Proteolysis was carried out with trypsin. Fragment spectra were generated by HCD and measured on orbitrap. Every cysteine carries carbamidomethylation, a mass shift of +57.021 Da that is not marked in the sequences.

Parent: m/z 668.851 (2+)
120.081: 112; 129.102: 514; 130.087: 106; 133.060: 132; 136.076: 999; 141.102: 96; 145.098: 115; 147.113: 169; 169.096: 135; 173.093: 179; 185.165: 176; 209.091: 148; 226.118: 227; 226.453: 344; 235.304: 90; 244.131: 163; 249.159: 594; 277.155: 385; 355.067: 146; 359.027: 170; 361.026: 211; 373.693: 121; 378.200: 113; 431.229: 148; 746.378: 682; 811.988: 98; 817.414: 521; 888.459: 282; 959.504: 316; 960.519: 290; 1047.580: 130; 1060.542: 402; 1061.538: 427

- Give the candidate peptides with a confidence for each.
  * YLTAAAPQSWTK [secure]

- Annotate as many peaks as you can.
  129.102: y1-18
130.087: y1-17
136.076: Imm-Y
141.102: int AP-28
145.098: int TA-28
147.113: y1
169.096: int AP
173.093: int TA
226.118: int PQ
244.131: int TAA
249.159: a2
277.155: b2
373.693: y6^2
378.200: b3
431.229: b4-18
746.378: y6
817.414: y7
888.459: y8
959.504: y9
1060.542: y10
1061.538: y10 M+1

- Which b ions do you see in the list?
  b2 and b3.

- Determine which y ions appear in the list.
  y1, y6, y7, y8, y9 and y10.

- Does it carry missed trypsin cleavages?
  There are none.